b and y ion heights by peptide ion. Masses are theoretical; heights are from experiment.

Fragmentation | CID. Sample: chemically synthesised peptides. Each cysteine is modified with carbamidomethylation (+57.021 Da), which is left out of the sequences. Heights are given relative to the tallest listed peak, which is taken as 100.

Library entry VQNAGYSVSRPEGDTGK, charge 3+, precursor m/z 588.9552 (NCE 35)
228.134 / 6 b_2; 305.182 / 2 y_3; 342.177 / 2 b_3; 413.214 / 2 b_4; 473.733 / 1 y_9++; 523.267 / 1 y_10++; 566.783 / 5 y_11++; 648.315 / 3 y_12++;
676.826 / 22 y_13++; 703.326 / 2 y_7; 712.344 / 13 y_14++; 730.842 / 2 b_14++; 769.366 / 100 y_15++; 833.395 / 3 y_16++

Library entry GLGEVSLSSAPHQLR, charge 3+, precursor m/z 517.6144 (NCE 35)
171.113 / 8 b_2; 228.134 / 3 b_3; 277.164 / 2 y_4++; 325.690 / 3 y_5++; 357.177 / 11 b_4; 361.209 / 7 y_6++; 404.725 / 10 y_7++; 448.241 / 17 y_8++;
456.245 / 15 b_5; 504.783 / 12 y_9++; 543.277 / 2 b_6; 548.299 / 44 y_10++; 597.833 / 47 y_11++; 650.373 / 4 y_5; 656.361 / 3 b_7; 662.354 / 6 y_12++;
690.865 / 100 y_13++; 743.393 / 1 b_8; 808.442 / 2 y_7; 830.425 / 2 b_9

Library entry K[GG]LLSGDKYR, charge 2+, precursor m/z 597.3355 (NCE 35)
175.119 / 3 y_1; 338.182 / 10 y_2; 356.229 / 20 b_2; 419.725 / 2 y_7++; 466.277 / 43 y_3; 469.313 / 40 b_3; 476.267 / 3 y_8++; 510.280 / 1 b_8++;
556.345 / 12 b_4; 581.304 / 4 y_4; 613.367 / 2 b_5; 638.326 / 22 y_5; 725.358 / 70 y_6; 728.394 / 20 b_6; 838.442 / 100 y_7; 856.489 / 3 b_7;
951.526 / 9 y_8; 1019.552 / 5 b_8

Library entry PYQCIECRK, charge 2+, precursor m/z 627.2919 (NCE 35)
261.123 / 28 b_2; 303.214 / 6 y_2; 389.182 / 36 b_3; 433.205 / 4 y_6++; 463.245 / 50 y_3; 497.234 / 41 y_7++; 549.213 / 17 b_4; 554.239 / 28 b_8++;
578.766 / 95 y_8++; 592.287 / 51 y_4; 662.297 / 8 b_5; 705.371 / 33 y_5; 791.339 / 21 b_6; 865.402 / 100 y_6; 951.370 / 3 b_7; 993.460 / 65 y_7;
1107.471 / 7 b_8; 1156.524 / 9 y_8

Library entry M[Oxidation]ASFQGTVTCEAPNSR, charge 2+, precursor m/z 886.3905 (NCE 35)
306.112 / 3 b_3; 376.194 / 1 y_3; 453.180 / 3 b_4; 473.247 / 100 y_4; 517.240 / 4 y_9++; 544.284 / 45 y_5; 581.239 / 15 b_5; 596.275 / 1 y_11++;
638.260 / 3 b_6; 660.304 / 4 y_12++; 673.326 / 18 y_6; 733.838 / 10 y_13++; 739.308 / 7 b_7; 777.354 / 15 y_14++; 812.873 / 4 y_15++; 833.357 / 37 y_7;
838.376 / 21 b_8; 934.405 / 95 y_8; 939.424 / 7 b_9; 1033.473 / 29 y_9; 1099.455 / 6 b_10; 1134.521 / 14 y_10; 1191.542 / 71 y_11; 1228.497 / 20 b_11;
1299.534 / 46 b_12; 1319.601 / 24 y_12; 1466.669 / 10 y_13; 1510.630 / 2 b_14; 1553.701 / 6 y_14; 1597.662 / 2 b_15; 1624.738 / 1 y_15

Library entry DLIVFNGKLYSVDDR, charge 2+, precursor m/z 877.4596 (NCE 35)
290.146 / 50 y_2; 342.202 / 38 b_3; 405.173 / 10 y_3; 441.271 / 18 b_4; 444.253 / 3 b_8++; 498.261 / 2 y_8++; 504.241 / 6 y_4; 526.772 / 2 y_9++;
583.794 / 5 y_10++; 588.339 / 8 b_5; 591.273 / 47 y_5; 657.328 / 29 y_11++; 702.382 / 3 b_6; 706.862 / 97 y_12++; 732.890 / 10 b_13++; 754.337 / 86 y_6;
759.404 / 8 b_7; 763.404 / 56 y_13++; 790.404 / 2 b_14++; 819.946 / 57 y_14++; 867.421 / 35 y_7; 887.499 / 4 b_8; 995.516 / 20 y_8; 1000.583 / 29 b_9;
1052.537 / 79 y_9; 1163.646 / 17 b_10; 1166.580 / 87 y_10; 1250.678 / 3 b_11; 1313.648 / 100 y_11; 1349.746 / 6 b_12; 1412.717 / 37 y_12; 1464.773 / 45 b_13;
1525.801 / 3 y_13; 1579.800 / 14 b_14